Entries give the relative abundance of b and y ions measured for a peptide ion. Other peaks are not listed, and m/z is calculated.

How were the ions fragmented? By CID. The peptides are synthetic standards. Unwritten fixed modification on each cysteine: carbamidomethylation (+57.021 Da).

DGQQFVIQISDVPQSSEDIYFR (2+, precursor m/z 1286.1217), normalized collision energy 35
429.173 / 2 b4
485.251 / 32 y3
576.241 / 8 b5
598.335 / 19 y4
675.310 / 34 b6
713.362 / 16 y5
788.394 / 47 b7
828.399 / 1 y14(2+)
842.404 / 12 y6
892.429 / 1 y15(2+)
916.452 / 39 b8
929.436 / 25 y7
998.505 / 3 y17(2+)
1016.468 / 35 y8
1029.536 / 139 b9
1116.568 / 37 b10
1136.068 / 8 y19(2+)
1144.527 / 8 y9
1228.608 / 8 y21(2+)
1231.595 / 52 b11
1241.580 / 999 y10
1330.664 / 281 b12
1340.648 / 110 y11
1427.717 / 4 b13
1455.675 / 71 y12
1542.707 / 254 y13
1555.775 / 10 b14
1642.807 / 8 b15
1655.791 / 83 y14
1729.839 / 5 b16
1783.850 / 93 y15
1858.882 / 4 b17
1896.934 / 62 y16
1973.909 / 3 b18
1996.002 / 21 y17

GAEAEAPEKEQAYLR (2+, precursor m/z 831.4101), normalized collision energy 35
258.108 / 19 b3
288.203 / 13 y2
329.146 / 36 b4
442.211 / 5 b9(2+)
451.266 / 36 y3
454.253 / 20 y7(2+)
458.188 / 36 b5
506.733 / 4 b10(2+)
518.775 / 12 y8(2+)
522.303 / 46 y4
529.225 / 62 b6
567.301 / 134 y9(2+)
602.820 / 337 y10(2+)
606.281 / 6 b12(2+)
626.278 / 9 b7
650.362 / 99 y5
667.341 / 57 y11(2+)
687.812 / 16 b13(2+)
702.859 / 264 y12(2+)
744.354 / 10 b14(2+)
755.321 / 27 b8
767.381 / 102 y13(2+)
779.405 / 170 y6
802.899 / 10 y14(2+)
883.416 / 4 b9
907.500 / 111 y7
1012.458 / 47 b10
1036.542 / 47 y8
1133.595 / 999 y9
1140.517 / 19 b11
1204.632 / 267 y10
1211.554 / 20 b12
1333.675 / 70 y11
1374.617 / 19 b13
1404.712 / 20 y12
1487.701 / 32 b14
1533.754 / 1 y13

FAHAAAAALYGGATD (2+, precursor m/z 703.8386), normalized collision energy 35
235.092 / 93 y2
306.130 / 14 y3
356.172 / 42 b3
356.182 / 42 b8(2+)
363.151 / 27 y4
412.724 / 12 b9(2+)
420.173 / 132 y5
427.209 / 32 b4
494.256 / 36 b10(2+)
498.246 / 73 b5
551.277 / 169 b12(2+)
569.283 / 130 b6
583.236 / 310 y6
586.796 / 174 b13(2+)
630.304 / 53 y14(2+)
637.320 / 999 b14(2+)
640.320 / 239 b7
696.320 / 141 y7
711.357 / 146 b8
767.357 / 120 y8
824.441 / 423 b9
838.394 / 86 y9
909.431 / 44 y10
980.468 / 28 y11
987.505 / 436 b10
1044.526 / 121 b11
1051.505 / 10 y12
1101.548 / 87 b12
1172.585 / 264 b13
1188.564 / 2 y13
1259.601 / 4 y14

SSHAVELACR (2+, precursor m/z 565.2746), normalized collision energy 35
175.071 / 13 b2
175.119 / 13 y1
306.143 / 23 b6(2+)
312.130 / 103 b3
335.150 / 56 y2
374.195 / 4 y6(2+)
383.167 / 199 b4
398.203 / 4 b8(2+)
406.187 / 89 y3
478.219 / 999 b9(2+)
478.243 / 999 y8(2+)
482.236 / 179 b5
519.271 / 154 y4
521.759 / 61 y9(2+)
611.278 / 79 b6
648.313 / 326 y5
724.362 / 67 b7
747.382 / 414 y6
795.400 / 44 b8
818.419 / 362 y7
955.430 / 25 b9
955.478 / 25 y8
1042.510 / 1 y9

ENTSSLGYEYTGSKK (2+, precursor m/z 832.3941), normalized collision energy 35
244.093 / 7 b2
275.208 / 16 y2
345.140 / 28 b3
362.240 / 22 y3
406.711 / 2 y7(2+)
419.261 / 61 y4
432.173 / 25 b4
488.243 / 5 y8(2+)
516.753 / 21 y9(2+)
519.205 / 15 b5
520.309 / 108 y5
573.295 / 39 y10(2+)
616.812 / 38 y11(2+)
632.289 / 65 b6
660.328 / 83 y12(2+)
683.372 / 248 y6
689.310 / 21 b7
710.851 / 238 y13(2+)
759.341 / 98 b14(2+)
767.873 / 263 y14(2+)
812.415 / 274 y7
852.373 / 17 b8
975.478 / 200 y8
981.416 / 32 b9
1032.500 / 999 y9
1144.479 / 18 b10
1145.584 / 334 y10
1232.616 / 236 y11
1245.527 / 21 b11
1302.548 / 16 b12
1319.648 / 187 y12
1389.580 / 12 b13
1420.695 / 46 y13
1517.675 / 21 b14
1534.738 / 11 y14